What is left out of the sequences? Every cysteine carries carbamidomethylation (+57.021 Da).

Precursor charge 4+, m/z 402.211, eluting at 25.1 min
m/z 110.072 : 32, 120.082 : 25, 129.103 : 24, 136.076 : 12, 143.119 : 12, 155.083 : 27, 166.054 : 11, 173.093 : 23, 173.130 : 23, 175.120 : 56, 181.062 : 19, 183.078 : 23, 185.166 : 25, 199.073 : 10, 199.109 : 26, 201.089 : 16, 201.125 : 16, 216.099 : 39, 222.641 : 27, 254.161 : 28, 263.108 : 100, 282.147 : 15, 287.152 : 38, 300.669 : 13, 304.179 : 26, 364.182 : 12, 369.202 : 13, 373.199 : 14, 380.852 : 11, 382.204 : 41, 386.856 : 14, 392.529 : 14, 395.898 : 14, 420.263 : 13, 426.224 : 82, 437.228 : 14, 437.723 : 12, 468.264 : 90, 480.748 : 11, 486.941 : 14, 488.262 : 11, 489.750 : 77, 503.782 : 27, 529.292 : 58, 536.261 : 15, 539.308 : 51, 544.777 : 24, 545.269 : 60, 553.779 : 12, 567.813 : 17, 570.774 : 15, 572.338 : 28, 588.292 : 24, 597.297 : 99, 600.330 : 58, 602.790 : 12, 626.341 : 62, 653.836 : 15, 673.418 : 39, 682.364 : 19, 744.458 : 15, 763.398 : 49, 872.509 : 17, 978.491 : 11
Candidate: EAVLSQSQHSLGGHR (0.99)
Calculated monoisotopic mass: 1604.8019 Da
Explained intensity: 49%
Bonds covered: 11 of 14
From protein: Speckle targeted PIP5K1A-regulated poly(A) polymerase (TUT1, Q9H6E5)
Protein's organism: Homo sapiens
Observed mass: 1604.815 Da
Matched peaks:
110.07  immonium H
173.09  a2
173.13  int. LS-CO
175.12  y1
183.08  b2-H2O
201.09  b2
201.13  int. LS
216.10  int. SQ
282.15  b3-H2O
369.20  y3
373.20  y7-H2O++
382.20  y7++
426.22  y4
437.23  y8-H2O++
437.72  y8-NH3++
480.75  y9-H2O++
489.75  y9++
539.31  y5
544.78  y10-H2O++
545.27  y10-NH3++
553.78  y10++
588.29  y11-H2O++
597.30  y11++
626.34  y6
653.84  y12++
763.40  y7
978.49  y9

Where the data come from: Source organism: Homo sapiens. The proteins underwent trypsin digestion. Peptides were fragmented with HCD.